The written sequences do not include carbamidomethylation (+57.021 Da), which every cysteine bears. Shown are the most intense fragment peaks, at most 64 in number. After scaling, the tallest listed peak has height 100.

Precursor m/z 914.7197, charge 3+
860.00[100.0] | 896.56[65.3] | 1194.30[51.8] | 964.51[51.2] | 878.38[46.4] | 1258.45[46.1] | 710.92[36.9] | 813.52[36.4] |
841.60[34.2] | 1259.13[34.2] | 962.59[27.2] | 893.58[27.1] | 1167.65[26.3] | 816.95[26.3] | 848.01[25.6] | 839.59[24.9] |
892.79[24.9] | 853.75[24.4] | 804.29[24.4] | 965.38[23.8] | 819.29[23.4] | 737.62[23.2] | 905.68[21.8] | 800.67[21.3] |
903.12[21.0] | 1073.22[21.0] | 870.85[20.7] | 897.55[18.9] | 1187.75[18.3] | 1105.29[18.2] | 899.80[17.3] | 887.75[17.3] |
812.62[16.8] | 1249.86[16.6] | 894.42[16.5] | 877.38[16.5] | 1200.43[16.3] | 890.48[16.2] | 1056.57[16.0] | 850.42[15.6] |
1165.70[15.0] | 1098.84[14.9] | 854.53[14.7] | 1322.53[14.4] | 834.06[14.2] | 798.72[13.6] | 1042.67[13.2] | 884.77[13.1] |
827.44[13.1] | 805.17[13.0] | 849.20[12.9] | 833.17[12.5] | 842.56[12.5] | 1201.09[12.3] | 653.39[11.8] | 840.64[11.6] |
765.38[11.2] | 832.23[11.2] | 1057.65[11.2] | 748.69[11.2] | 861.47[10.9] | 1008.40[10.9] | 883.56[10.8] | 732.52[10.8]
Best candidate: KVDCRDSSDEIN(deam)CTEICLHNEF 0.95
PTMs: deamidation on N12; Chemical formula: C110H172N32O44S3; Monoisotopic mass: 2741.1367 Da; Precursor error: +0.2 ppm; Matched intensity: 25%; Cleavages seen: 9 of 21; Protein: Low-density lipoprotein receptor-related protein 2 (LRP2, P98164); Location: 167-188; Species: Homo sapiens; Observed mass: 2741.137 Da
What each peak is:
819.29  y6
1322.53  y10
1200.43  y19^2
1258.45  y20^2
861.47  b7
653.39  b11^2
710.92  b12^2
841.60  b14^2
962.59  b16^2
1167.65  b19^2
860.00  b21^3
1042.67  y17^2 or b17^2

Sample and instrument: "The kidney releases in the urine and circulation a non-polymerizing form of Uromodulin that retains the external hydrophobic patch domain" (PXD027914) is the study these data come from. Species: Homo sapiens. The sample: method: Orbitrap Fusion Lumos, chymotrypsin digest, CID. The sample was digested using chymotrypsin. Ions fragmented via CID. Low-resolution MS/MS; allow 0.5 m/z on fragment masses.